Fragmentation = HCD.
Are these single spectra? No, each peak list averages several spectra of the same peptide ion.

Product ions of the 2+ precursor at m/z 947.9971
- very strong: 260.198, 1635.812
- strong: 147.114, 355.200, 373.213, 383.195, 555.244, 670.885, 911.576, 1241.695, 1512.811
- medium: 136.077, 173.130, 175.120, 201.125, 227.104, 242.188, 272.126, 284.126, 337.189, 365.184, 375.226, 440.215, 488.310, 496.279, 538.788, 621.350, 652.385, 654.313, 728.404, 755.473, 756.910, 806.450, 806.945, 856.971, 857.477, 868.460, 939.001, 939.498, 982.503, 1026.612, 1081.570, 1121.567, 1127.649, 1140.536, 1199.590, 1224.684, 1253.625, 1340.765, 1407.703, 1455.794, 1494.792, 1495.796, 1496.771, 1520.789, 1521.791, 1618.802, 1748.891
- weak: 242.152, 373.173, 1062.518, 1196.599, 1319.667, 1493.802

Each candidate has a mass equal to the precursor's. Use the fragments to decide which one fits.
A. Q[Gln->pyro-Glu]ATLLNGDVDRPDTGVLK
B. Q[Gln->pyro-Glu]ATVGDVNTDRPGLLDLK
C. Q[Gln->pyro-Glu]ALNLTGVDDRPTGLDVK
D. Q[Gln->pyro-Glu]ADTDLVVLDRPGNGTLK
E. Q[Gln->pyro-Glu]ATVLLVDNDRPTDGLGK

The peptide is Q[Gln->pyro-Glu]ATVGDVNTDRPGLLDLK (B). Matched ions (b and y): 7 for A, 28 for B, 3 for C, 5 for D and 10 for E.

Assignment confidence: high
Peaks accounted for: 147.114 = y1 | 260.198 = y2 | 375.226 = y3 | 488.310 = y4 | 755.473 = y7 | 911.576 = y8 | 1026.612 = y9 | 1127.649 = y10 | 1241.695 = y11 | 621.350 = y11++ | 1340.765 = y12 | 670.885 = y12++ | 1455.794 = y13 | 728.404 = y13++ | 1512.811 = y14 | 756.910 = y14++ | 806.450 = y15++ | 856.971 = y16++ | 284.126 = b3 | 383.195 = b4 | 440.215 = b5 | 555.244 = b6 | 654.313 = b7 | 1140.536 = b11 | 1407.703 = b14 | 1520.789 = b15 | 1635.812 = b16 | 1748.891 = b17 | 242.188 = y2-H2O | 1494.792 = y14-H2O | 1495.796 = y14-NH3 | 365.184 = b4-H2O | 355.200 = a4 | 939.001 = p-H2O++ | 939.498 = p-NH3++ | 173.130 = int. TV-CO | 201.125 = int. TV | 272.126 = int. VGD | 373.173 = int. TVGD | 496.279 = int. PGLLD | 806.945 = y15++ 13C | 857.477 = y16++ 13C | 1521.791 = b15 13C